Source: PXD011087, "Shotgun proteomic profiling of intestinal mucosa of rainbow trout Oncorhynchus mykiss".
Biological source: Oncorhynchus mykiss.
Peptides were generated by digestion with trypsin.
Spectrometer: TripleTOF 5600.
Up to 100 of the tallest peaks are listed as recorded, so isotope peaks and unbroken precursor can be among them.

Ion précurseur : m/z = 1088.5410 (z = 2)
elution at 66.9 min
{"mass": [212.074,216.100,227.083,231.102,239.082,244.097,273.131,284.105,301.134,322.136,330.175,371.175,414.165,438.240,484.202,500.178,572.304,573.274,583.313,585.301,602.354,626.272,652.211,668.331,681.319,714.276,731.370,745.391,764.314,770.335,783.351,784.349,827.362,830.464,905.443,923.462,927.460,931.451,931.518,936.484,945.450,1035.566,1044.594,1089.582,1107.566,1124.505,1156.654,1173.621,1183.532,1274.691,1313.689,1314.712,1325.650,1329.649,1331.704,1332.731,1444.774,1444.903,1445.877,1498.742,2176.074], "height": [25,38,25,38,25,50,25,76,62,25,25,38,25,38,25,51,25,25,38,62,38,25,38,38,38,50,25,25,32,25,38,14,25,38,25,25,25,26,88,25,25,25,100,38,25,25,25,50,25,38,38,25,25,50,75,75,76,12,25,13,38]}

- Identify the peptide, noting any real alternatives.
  {"WNTDNTLGTEITVEDQIVK": "99%"}

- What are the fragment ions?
  273.131: a2
284.105: b2-NH3
301.134: b2
500.178: b4-NH3
602.354: y5
714.276: b6-H2O
827.362: b7-H2O
830.464: y7
931.518: y8
1044.594: y9
1173.621: y10
1274.691: y11
1313.689: y12-H2O
1331.704: y12
1444.774: y13
2176.074: precursor